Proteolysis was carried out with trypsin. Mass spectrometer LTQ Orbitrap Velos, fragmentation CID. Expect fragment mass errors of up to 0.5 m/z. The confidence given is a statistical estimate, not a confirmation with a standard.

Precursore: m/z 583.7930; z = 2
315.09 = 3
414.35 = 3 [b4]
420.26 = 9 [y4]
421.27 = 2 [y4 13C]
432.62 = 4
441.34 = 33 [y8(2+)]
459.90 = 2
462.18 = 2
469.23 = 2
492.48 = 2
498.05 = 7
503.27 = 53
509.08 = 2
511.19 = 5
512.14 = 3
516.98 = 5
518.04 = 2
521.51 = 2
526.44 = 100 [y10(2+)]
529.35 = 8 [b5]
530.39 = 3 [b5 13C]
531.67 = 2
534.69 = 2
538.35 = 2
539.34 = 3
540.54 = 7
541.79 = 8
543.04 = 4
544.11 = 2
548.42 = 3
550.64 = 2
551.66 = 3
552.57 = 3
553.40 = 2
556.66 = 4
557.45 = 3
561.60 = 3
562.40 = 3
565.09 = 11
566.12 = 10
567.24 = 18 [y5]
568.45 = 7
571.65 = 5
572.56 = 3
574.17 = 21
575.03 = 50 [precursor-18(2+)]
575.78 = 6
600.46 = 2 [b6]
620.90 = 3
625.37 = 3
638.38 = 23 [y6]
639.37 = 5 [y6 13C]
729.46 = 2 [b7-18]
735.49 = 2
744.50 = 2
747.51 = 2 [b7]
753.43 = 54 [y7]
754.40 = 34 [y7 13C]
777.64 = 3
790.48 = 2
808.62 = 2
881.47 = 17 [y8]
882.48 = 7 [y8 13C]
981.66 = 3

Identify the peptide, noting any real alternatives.
DGIKDAFSTGR [99%]

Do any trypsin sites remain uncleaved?
Yes, 1: after K4.

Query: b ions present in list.
b4, b5, b6 and b7.

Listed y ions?
y4, y5, y6, y7, y8 and y10.

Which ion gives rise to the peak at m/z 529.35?
The peak at m/z 529.35 belongs to b5, i.e. the first 5 residues (DGIKD), charge 1+.